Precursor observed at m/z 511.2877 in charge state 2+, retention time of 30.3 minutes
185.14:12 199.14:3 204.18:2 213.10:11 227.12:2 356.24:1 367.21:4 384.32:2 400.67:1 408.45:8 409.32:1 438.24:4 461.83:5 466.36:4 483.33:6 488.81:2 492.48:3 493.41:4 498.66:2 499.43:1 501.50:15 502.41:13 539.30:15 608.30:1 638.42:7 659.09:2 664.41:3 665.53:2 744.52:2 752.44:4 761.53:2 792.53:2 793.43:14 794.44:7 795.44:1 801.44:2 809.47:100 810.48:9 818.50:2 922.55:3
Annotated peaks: a2 = 185.14, y2 = 204.18, b2 = 213.10, y4 = 438.24, y9++ = 461.83, b5-NH3 = 466.36, b5 = 483.33, y5 = 539.30, y7 = 752.44, y8-NH3 = 792.53, b8-NH3 = 801.44, y8 = 809.47, y8 isotope = 810.48, b8 = 818.50, y9 = 922.55
Top candidate: VIGNVTAYGK (99%)
Explained intensity: 63%
Bond coverage: 6 of 9
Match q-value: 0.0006
Species: Butyrivibrio fibrisolvens
Order not shown by the fragments: N4-V5, A7-Y8, G9-K10

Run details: Cell pellets sonicated, proteins separated by SDS-PAGE with in-gel digestion, or S-Trap plus basic pH reversed-phase fractionation for pairwise pellets; supernatants enriched with StrataClean beads then gel. C18 nanoLC, CID data-dependent MS/MS on LTQ Orbitrap, Velos Pro or Elite. Digestion of the proteins employed trypsin. Fragmented by CID. Fragment m/z values are accurate only to about 0.5.